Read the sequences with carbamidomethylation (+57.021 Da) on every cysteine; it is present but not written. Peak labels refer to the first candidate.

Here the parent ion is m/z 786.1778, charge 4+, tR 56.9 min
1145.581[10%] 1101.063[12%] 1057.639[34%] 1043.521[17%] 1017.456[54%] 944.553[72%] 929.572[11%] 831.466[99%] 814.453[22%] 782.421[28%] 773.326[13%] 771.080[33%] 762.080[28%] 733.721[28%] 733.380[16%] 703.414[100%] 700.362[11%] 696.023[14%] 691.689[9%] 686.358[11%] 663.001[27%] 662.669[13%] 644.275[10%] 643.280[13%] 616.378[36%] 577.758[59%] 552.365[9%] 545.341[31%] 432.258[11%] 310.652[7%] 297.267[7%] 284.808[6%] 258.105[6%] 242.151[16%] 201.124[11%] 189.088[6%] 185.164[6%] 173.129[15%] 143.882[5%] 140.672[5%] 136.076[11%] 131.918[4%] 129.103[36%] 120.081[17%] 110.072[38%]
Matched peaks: 432.258 is y4, 545.341 is y5, 616.378 is y6, 703.414 is y7, 831.466 is y8, 944.553 is y9, 1057.639 is y10, 773.326 is b6, 1017.456 is b8, 577.758 is b9++, 643.280 is b10++, 662.669 is b16+++, 733.380 is b18+++, 771.080 is b19+++, 814.453 is y8-NH3, 173.129 is internal LS-CO, 201.124 is internal LS, 242.151 is internal LQ, 110.072 is imm(H), 663.001 is b16+++ M+1, 733.721 is b18+++ M+1
Best hit: [Acetyl]-MEERANLMHMMKLSIKVLLQSALSLGR, probability 90%
Theoretical neutral mass: 3140.6695 Da | Cleavages seen: 12 of 26 | Observed mass: 3140.682 Da

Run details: Sampled organism(s): Homo sapiens. Peptides were fragmented with HCD.